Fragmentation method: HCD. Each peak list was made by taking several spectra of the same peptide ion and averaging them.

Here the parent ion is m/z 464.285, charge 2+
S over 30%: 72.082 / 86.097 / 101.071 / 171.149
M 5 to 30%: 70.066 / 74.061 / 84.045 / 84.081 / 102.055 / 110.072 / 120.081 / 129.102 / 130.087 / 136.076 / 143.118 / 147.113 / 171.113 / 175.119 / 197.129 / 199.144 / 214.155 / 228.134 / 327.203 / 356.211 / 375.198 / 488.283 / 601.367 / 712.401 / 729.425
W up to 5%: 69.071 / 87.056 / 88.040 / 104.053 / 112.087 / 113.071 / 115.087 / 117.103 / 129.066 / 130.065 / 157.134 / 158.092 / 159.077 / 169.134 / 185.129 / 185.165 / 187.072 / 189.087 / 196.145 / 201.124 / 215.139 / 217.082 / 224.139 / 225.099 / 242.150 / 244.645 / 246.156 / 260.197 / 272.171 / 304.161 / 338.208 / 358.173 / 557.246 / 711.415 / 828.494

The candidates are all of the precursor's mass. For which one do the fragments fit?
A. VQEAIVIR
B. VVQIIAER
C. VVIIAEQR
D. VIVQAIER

Option B, VVQIIAER.

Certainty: 99%
Peak labels:
72.082,imm. V
84.045,imm. E-H2O
86.097,imm. L/I
101.071,imm. Q
102.055,imm. E
112.087,imm. R-NH3
157.134,internal IA-CO
158.092,y(1)-NH3
171.149,a(2)
175.119,y(1)
185.129,internal IA
199.144,b(2)
214.155,internal QI-CO
228.134,internal VQ
242.150,internal QI
244.645,y(4)++
304.161,y(2)
327.203,b(3)
356.211,y(6)-H2O++
358.173,y(3)-NH3
375.198,y(3)
488.283,y(4)
601.367,y(5)
711.415,y(6)-H2O
712.401,y(6)-NH3
729.425,y(6)
828.494,y(7)